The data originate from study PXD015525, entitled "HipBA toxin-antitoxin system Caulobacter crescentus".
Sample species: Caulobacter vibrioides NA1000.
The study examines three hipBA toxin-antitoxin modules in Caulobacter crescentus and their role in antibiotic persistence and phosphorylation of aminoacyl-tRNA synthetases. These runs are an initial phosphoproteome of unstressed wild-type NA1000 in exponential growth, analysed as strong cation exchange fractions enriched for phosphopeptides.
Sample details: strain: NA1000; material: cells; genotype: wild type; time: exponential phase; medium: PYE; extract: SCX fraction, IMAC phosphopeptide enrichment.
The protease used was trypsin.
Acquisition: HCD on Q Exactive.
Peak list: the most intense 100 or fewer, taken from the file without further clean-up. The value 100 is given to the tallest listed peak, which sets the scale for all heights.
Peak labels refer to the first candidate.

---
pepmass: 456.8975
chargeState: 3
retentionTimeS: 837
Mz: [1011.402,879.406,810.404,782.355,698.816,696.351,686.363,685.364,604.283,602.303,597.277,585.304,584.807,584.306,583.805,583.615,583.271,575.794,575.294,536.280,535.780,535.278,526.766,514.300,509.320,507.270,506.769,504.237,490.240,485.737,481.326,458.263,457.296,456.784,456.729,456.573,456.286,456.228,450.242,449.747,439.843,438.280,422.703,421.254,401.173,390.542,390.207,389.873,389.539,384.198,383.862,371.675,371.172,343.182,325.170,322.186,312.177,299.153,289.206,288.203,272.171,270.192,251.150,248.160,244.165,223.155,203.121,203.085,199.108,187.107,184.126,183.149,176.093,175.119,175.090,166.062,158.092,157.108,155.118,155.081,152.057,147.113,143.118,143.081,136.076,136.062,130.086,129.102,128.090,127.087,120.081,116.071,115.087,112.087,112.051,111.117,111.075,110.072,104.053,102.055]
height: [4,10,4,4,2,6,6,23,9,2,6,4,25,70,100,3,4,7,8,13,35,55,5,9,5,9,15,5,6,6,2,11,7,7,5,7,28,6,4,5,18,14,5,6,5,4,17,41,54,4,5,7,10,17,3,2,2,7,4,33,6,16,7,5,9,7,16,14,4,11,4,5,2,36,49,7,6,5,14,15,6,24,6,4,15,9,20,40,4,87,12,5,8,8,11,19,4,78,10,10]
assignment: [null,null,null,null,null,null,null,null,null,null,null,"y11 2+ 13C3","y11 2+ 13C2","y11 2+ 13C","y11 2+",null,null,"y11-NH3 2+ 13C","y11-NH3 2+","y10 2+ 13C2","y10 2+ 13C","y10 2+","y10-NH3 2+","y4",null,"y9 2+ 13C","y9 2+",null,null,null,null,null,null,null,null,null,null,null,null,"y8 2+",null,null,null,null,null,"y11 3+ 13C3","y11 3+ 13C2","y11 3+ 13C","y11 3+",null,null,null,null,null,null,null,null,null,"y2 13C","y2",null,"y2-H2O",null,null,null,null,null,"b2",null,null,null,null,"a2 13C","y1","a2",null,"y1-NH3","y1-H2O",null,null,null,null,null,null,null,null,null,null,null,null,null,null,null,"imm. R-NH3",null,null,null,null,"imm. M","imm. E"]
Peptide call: AMPGNGGNRPELR
Certainty: very strong, 99%
Lower-ranked matches: n/a
Modified residues: none | Monoisotopic mass: 1367.6728 Da | Precursor error: -1.6 ppm | Explained intensity: 47% | Bonds covered: 7 of 12 | Protein: tRNA-specific 2-thiouridylase MnmA (mnmA, P58074) | Protein positions: 140-152 | Organism: Caulobacter vibrioides | Neutral mass: 1367.671 Da | Residues the ladder does not order: A1-M2, G6-R9, P10-E11